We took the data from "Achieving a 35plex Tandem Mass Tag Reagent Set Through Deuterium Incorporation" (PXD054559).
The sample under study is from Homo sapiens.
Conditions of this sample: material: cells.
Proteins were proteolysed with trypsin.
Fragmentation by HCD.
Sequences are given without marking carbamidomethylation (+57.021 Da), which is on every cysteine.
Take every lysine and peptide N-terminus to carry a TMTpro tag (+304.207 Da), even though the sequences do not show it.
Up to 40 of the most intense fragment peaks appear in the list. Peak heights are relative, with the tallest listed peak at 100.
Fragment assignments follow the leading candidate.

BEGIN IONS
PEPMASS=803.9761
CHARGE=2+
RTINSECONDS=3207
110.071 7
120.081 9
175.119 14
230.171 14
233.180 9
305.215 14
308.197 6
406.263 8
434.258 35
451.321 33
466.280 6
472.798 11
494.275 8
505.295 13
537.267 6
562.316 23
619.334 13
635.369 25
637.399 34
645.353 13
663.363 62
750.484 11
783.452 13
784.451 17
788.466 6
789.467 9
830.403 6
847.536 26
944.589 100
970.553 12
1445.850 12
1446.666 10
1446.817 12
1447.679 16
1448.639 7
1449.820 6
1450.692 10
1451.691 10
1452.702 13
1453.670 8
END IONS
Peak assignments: y(5) at 944.589, b(4) at 663.363, b(1) at 434.258, y(2) at 637.399, y(1) at 451.321, y(4) at 847.536, a(4) at 635.369, b(3) at 562.316, cleaved tag at 305.215, b(2) at 505.295, b(4)-H2O at 645.353, b(7) at 970.553, y(5)^2+ at 472.798, y(3) at 750.484, internal PPLW at 494.275, a(1) at 406.263, internal PPL at 308.197
Interpretation: EAGTPPLWK - high, 99%
Modified residues: only the fixed ones
Molecular formula: C63[13C]14H121N13[15N]4O19
Monoisotopic mass: 1605.9376 Da
Error: +0.0 ppm
Bonds covered: 8 of 8
Source protein: Double-stranded RNA-specific adenosine deaminase (ADAR, P55265)
Protein positions: 188-196
Order not shown by the fragments: none